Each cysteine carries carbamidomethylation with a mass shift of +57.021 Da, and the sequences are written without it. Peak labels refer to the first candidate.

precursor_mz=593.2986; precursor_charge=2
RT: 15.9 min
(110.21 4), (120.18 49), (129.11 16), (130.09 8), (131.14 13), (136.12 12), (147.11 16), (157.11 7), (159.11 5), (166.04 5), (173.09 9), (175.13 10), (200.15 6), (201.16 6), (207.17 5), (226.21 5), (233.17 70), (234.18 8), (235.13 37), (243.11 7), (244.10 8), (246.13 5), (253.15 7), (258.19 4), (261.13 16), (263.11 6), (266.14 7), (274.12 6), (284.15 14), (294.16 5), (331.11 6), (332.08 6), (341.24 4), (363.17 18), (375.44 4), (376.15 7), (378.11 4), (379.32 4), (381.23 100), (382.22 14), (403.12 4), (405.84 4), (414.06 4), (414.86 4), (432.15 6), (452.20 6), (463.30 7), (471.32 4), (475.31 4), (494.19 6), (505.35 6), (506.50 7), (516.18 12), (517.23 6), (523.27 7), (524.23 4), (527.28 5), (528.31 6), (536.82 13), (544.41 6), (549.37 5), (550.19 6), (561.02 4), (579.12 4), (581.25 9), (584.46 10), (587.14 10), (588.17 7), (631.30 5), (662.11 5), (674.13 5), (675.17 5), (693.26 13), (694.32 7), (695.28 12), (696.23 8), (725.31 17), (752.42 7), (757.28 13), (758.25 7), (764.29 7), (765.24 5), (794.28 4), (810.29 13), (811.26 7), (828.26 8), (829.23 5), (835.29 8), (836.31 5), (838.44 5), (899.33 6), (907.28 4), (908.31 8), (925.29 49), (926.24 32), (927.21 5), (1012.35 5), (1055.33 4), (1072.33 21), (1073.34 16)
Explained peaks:
| m/z | ion |
|---|---|
| 120.18 | F immonium |
| 129.11 | y(1)-H2O |
| 147.11 | y(1) |
| 233.17 | a(2) |
| 243.11 | b(2)-H2O |
| 261.13 | b(2) |
| 266.14 | y(2)-H2O |
| 284.15 | y(2) |
| 363.17 | y(3)-H2O |
| 376.15 | b(3) |
| 381.23 | y(3) |
| 382.22 | y(3) iso1 |
| 494.19 | y(4) |
| 536.82 | y(9)²⁺ |
| 581.25 | y(5) |
| 584.46 | prec-H2O²⁺ |
| 587.14 | b(5)-H2O |
| 674.13 | b(6)-H2O |
| 695.28 | y(6) |
| 810.29 | y(7) |
| 811.26 | y(7) iso1 |
| 907.28 | y(8)-H2O |
| 908.31 | y(8)-NH3 |
| 925.29 | y(8) |
| 926.24 | y(8) iso1 |
| 1072.33 | y(9) |
| 1073.34 | y(9) iso1 |
Hits:
  IFDDNSIPHK (very strong)
Mods: none
Elemental formula: C53H80N14O17
Calculated monoisotopic mass: 1184.5826 Da
Precursor mass error: +0.1 ppm
Explained intensity: 53%
Backbone bonds with an ion: 9 of 9
Protein: Eukaryotic initiation factor 4B (eIF4B, Q7PLL3)
Protein positions: 68-77
Taxon: Drosophila melanogaster
Neutral mass: 1184.583 Da

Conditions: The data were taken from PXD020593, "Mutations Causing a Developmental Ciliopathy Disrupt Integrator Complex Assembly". The study covers Drosophila melanogaster and Homo sapiens. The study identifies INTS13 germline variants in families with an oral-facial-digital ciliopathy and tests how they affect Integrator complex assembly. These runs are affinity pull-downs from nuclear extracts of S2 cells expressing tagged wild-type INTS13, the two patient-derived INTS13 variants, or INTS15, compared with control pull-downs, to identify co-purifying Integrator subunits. Sample conditions: strain: S2. Digestion of the proteins employed trypsin. The instrument used was Orbitrap Fusion. Expect fragment mass errors of up to 0.5 m/z.